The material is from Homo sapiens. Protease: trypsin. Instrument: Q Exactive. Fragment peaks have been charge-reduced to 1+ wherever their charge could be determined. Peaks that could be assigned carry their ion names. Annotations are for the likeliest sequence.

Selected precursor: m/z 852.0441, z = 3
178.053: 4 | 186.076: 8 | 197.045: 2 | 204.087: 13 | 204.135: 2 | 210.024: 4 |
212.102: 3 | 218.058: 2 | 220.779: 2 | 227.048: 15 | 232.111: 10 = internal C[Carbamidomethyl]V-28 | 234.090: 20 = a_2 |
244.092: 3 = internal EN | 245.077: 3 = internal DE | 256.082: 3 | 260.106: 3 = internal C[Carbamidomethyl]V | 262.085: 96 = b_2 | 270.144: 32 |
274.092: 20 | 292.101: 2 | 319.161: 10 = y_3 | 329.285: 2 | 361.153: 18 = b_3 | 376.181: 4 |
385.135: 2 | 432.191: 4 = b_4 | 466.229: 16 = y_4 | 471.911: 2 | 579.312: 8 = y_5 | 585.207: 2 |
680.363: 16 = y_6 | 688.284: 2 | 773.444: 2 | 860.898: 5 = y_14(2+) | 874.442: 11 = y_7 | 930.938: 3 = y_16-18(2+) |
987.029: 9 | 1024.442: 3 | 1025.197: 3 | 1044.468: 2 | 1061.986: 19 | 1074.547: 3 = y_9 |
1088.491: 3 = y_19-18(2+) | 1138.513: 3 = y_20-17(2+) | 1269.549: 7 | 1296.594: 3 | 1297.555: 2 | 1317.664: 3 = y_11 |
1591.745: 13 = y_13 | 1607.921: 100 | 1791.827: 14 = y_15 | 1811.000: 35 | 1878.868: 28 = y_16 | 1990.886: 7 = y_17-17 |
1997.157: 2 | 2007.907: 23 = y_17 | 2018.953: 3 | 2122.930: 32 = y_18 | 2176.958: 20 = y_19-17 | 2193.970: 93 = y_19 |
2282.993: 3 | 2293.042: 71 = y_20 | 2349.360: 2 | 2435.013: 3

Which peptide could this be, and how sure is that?
TC[Carbamidomethyl]VADESAENC[Carbamidomethyl]DKSLH[Carbamidomethyl]TLFGDK
Chance of being right: 90%

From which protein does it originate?
Albumin (ALB, P02768), residues 76 to 97.

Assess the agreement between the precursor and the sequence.
A theoretical m/z of 852.0443 puts the error at -0.3 ppm.

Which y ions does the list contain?
y3, y4, y5, y6, y7, y9, y11, y13, y14, y15, y16, y17, y18, y19 and y20.